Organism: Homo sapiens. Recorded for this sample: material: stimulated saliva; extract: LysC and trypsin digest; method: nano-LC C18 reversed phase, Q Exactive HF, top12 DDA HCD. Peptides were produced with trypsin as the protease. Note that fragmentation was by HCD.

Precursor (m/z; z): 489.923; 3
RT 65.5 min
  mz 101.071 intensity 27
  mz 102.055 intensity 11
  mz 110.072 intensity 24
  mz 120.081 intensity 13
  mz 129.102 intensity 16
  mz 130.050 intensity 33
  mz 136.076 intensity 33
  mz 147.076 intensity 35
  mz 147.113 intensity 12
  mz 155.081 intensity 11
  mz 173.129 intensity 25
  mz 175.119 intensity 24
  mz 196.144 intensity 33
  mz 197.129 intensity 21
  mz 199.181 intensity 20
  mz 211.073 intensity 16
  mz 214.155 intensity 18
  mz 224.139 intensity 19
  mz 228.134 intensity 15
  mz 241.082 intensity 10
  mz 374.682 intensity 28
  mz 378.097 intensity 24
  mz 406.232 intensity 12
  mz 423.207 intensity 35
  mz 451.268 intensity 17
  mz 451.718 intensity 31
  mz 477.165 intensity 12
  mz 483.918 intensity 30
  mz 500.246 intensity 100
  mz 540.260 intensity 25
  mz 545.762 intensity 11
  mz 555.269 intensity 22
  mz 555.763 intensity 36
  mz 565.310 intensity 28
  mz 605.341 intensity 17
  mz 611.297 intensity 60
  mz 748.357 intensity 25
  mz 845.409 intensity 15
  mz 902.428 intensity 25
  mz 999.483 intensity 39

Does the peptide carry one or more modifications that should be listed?
The answer is no.

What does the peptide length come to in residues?
It contains 13 residues.

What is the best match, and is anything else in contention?
QLVQPGPHAMYAR
How sure: high

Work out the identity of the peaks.
y1+: 175.12
y4+: 540.26
y5+: 611.30
y6+: 748.36
y6++: 374.68
y7+: 845.41
y7++: 423.21
y8+: 902.43
y8++: 451.72
y9+: 999.48
y9++: 500.25
y10-NH3++: 555.76
b2-H2O+: 224.14
b4-H2O+: 451.27
b6-H2O+: 605.34
a1+: 101.07
a2+: 214.16
parent-H2O+++: 483.92
internal PG: 155.08
internal VQ: 228.13
immonium H: 110.07
immonium Y: 136.08

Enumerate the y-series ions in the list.
y1, y4, y5, y6, y7, y8 and y9.